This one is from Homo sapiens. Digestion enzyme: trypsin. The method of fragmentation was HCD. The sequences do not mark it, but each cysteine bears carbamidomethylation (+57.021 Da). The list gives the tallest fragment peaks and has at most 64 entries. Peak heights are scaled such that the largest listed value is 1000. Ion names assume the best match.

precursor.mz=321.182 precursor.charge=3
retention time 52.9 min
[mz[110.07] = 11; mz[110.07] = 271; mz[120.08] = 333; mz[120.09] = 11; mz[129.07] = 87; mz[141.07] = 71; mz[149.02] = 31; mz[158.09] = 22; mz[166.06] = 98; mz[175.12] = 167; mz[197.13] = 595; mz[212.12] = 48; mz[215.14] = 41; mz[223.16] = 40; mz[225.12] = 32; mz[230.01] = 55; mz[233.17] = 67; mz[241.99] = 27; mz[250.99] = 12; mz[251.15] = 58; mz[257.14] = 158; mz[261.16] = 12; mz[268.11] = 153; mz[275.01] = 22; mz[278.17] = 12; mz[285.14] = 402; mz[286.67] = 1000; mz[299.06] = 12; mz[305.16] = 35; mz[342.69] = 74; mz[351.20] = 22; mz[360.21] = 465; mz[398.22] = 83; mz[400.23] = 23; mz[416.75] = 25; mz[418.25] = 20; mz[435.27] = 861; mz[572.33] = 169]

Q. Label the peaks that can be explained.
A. 175.12: y1, 435.27: y3, 572.33: y4, 286.67: y4 2+, 360.21: y5 2+, 416.75: y6 2+, 278.17: y6 3+, 158.09: y1-NH3, 305.16: y2-NH3, 418.25: y3-NH3, 225.12: b2-H2O, 215.14: a2, 223.16: HL-CO internal, 233.17: LF-CO internal, 251.15: HL internal, 257.14: FH-CO internal, 261.16: LF internal, 285.14: FH internal, 398.22: LFH internal, 110.07: immonium H, 120.08: immonium F

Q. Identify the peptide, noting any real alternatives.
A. ELFHLFR (0.99)